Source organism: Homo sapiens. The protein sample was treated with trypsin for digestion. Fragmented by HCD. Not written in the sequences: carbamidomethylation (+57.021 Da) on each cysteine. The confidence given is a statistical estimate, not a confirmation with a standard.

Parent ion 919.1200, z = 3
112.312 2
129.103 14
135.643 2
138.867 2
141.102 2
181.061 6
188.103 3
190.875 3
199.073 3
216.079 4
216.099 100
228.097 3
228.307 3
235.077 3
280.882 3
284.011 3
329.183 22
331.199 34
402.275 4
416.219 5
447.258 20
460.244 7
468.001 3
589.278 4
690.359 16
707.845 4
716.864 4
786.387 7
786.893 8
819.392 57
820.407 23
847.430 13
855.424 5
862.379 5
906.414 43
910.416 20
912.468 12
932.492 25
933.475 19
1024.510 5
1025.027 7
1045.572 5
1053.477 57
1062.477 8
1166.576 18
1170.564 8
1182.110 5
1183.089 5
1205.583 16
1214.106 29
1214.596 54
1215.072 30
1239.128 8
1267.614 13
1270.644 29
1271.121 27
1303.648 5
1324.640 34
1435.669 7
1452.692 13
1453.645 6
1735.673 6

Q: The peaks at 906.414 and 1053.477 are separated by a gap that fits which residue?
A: Observed 147.063, residue mass 147.068, matched to phenylalanine (F).

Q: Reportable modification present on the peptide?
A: The answer is yes: oxidation on M5.

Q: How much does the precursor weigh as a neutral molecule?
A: 2754.338 Da; that is (m/z − 1.00728) times 3.

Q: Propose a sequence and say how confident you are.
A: SQISM[Oxidation]EQLEKLQGTLFSTEEEPSK, confident

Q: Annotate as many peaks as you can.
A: {"y3": 331.199, "y4": 460.244, "y5": 589.278, "y7": 819.392, "y8": 906.414, "y9": 1053.477, "y10": 1166.576, "y11": 1267.614, "y12": 1324.640, "y13": 1452.692, "y15²⁺": 847.430, "y20²⁺": 1170.564, "y21²⁺": 1214.106, "y22²⁺": 1270.644, "b2": 216.099, "b3": 329.183, "b4": 416.219, "b9": 1062.477, "b11": 1303.648, "y1-H2O": 129.103, "y13-NH3": 1435.669, "y21-NH3²⁺": 1205.583, "b2-NH3": 199.073, "b12-NH3²⁺": 707.845, "b14-H2O²⁺": 786.387, "b14-NH3²⁺": 786.893, "a2": 188.103, "SM[Oxidation] internal": 235.077}

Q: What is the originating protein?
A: Carbonic anhydrase 14 (CA14, Q9ULX7), residues 234 to 257.